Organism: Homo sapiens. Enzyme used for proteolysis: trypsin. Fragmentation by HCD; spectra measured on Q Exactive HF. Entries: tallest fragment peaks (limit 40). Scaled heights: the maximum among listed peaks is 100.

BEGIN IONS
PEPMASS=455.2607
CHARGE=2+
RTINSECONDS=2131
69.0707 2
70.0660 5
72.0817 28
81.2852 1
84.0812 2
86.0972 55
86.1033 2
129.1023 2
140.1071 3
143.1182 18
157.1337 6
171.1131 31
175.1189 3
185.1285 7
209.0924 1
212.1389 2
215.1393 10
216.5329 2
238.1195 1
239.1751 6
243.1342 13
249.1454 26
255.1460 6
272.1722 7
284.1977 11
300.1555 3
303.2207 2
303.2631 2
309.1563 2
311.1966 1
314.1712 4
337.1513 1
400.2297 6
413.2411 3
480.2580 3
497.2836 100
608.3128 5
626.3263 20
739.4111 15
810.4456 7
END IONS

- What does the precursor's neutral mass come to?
  Computed: 908.507 Da. Method: (m/z − 1.00728) × 2.

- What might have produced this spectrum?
  1) VAIEPGAPR (prob. 99%)

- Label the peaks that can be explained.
  70.0660 imm P
72.0817 imm V
86.0972 imm L/I
143.1182 a2+
157.1337 AI-CO internal
171.1131 b2+
175.1189 y1+
185.1285 AI internal
215.1393 IE-CO internal
243.1342 IE internal
249.1454 y5++
255.1460 y2-NH3+
272.1722 y2+
284.1977 b3+
314.1712 AIE internal
400.2297 y4+
413.2411 b4+
480.2580 y5-NH3+
497.2836 y5+
608.3128 y6-H2O+
626.3263 y6+
739.4111 y7+
810.4456 y8+

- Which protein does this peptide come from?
  Sorbitol dehydrogenase (SORD, Q00796), residues 92 to 100.

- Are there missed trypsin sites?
  No site was missed.